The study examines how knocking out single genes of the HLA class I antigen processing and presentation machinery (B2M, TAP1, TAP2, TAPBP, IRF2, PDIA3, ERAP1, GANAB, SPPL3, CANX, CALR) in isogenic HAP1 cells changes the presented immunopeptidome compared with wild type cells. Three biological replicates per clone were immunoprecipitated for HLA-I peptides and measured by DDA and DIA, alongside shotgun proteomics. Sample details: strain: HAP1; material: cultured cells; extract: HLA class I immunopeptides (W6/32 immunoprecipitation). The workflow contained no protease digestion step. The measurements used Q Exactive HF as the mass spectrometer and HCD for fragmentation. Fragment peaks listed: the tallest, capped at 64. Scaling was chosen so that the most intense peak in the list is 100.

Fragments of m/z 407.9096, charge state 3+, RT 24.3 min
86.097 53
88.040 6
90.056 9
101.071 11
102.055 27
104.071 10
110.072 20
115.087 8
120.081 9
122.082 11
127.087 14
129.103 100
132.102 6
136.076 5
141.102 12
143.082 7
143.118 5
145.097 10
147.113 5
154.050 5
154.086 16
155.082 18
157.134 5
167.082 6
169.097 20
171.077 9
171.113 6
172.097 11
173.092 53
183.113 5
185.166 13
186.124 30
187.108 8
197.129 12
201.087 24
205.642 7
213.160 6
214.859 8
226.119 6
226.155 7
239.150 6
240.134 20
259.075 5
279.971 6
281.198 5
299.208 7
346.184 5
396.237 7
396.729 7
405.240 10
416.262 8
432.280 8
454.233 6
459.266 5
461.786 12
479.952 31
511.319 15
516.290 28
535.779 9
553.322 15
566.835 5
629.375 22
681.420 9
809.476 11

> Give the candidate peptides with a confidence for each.
AEVIQKHQRL
Match probability: 99%

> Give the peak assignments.
mz,ion
86.10,imm L/I
101.07,imm Q
102.06,imm E
110.07,imm H
132.10,y1+
173.09,a2+
201.09,b2+
396.73,y6-NH3++
405.24,y6++
416.26,y3+
461.79,y7++
511.32,y8++
553.32,y4+
566.84,y9-H2O++
681.42,y5+
809.48,y6+

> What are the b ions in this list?
b2.

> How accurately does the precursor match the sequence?
Calc. m/z 407.9069, error +6.6 ppm.